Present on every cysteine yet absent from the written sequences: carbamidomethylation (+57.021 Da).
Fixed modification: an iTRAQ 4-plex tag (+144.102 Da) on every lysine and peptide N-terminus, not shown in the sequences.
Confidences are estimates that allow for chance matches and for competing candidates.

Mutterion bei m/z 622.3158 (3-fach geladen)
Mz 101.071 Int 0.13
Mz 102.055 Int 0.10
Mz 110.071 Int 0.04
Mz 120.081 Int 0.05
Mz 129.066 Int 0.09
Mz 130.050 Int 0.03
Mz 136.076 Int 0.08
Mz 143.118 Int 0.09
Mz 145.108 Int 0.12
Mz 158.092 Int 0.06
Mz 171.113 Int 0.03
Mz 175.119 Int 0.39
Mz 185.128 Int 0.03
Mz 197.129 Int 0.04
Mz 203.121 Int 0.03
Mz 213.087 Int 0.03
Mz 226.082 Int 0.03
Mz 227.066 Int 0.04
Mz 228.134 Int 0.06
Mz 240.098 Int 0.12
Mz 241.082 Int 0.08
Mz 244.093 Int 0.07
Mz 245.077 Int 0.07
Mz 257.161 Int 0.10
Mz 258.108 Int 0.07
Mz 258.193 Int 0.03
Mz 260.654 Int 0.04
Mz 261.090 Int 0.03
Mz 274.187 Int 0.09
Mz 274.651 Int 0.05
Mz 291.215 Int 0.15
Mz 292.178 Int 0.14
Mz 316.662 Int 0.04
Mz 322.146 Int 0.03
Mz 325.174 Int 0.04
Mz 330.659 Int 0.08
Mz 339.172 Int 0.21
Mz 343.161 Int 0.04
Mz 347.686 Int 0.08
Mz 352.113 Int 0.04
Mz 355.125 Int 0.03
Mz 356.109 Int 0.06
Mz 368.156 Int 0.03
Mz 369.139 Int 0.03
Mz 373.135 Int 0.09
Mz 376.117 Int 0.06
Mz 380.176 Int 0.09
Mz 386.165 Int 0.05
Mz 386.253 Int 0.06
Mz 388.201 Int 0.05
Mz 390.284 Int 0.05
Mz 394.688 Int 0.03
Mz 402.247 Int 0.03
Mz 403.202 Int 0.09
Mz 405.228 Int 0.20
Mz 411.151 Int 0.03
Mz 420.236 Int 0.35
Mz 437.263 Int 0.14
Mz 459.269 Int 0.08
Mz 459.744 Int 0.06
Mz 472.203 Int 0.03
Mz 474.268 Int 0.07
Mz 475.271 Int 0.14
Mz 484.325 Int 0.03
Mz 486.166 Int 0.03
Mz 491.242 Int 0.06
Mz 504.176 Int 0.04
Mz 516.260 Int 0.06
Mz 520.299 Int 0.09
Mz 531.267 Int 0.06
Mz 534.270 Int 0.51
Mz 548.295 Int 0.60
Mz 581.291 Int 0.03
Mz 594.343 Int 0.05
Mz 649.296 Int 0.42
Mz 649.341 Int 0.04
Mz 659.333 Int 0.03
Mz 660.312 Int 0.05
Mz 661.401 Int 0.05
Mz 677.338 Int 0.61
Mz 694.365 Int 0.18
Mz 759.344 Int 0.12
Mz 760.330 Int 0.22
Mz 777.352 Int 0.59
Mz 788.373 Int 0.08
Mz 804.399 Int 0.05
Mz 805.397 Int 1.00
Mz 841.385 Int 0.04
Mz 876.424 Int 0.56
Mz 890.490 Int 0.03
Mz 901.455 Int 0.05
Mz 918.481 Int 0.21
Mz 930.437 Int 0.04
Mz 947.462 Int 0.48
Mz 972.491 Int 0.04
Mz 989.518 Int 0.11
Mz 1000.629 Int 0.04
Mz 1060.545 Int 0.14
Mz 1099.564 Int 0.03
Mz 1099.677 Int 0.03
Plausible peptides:
1. FQQEQLAVQDEMVR | secure
Calculated mass: 1863.9271 Da
Backbone bonds with an ion: 13 of 13
Protein match: MICOS complex subunit Mic25 (Chchd6, Q91VN4)
Species: Mus musculus
Stretches of unproven order: none
Fragment assignments:
  175.119 y1
  274.187 y2
  405.228 y3
  534.270 y4
  649.296 y5
  777.352 y6
  876.424 y7
  947.462 y8
  1060.545 y9
  659.333 y11²⁺
  292.178 b1
  420.236 b2
  548.295 b3
  677.338 b4
  805.397 b5
  918.481 b6
  989.518 b7
  158.092 y1-NH3
  257.161 y2-NH3
  388.201 y3-NH3
  516.260 y4-H2O
  759.344 y6-H2O
  760.330 y6-NH3
  380.176 y6-H2O²⁺
  930.437 y8-NH3
  531.267 b3-NH3
  660.312 b4-NH3
  788.373 b5-NH3
  901.455 b6-NH3
  972.491 b7-NH3
  520.299 a3
  649.341 a4
  890.490 a6
  143.118 internal AV-CO
  171.113 internal AV
  185.128 internal LA
  227.066 internal DE-H2O
  228.134 internal VQ
  240.098 internal QE-H2O
  244.093 internal QD
  245.077 internal DE
  258.108 internal QE
  261.090 internal EM
  343.161 internal VQD
  355.125 internal QDE-H2O
  368.156 internal QQE-H2O
  373.135 internal QDE
  376.117 internal DEM
  386.165 internal QQE
  472.203 internal VQDE
  504.176 internal QDEM
  101.071 imm(Q)
  102.055 imm(E)
  120.081 imm(F)
  145.108 intact tag

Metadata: Species of origin: Mus musculus. Sample conditions: material: sperm; itraq mix: Cmtm4 knockout and wild type. Enzyme: trypsin. Instrument | Q Exactive.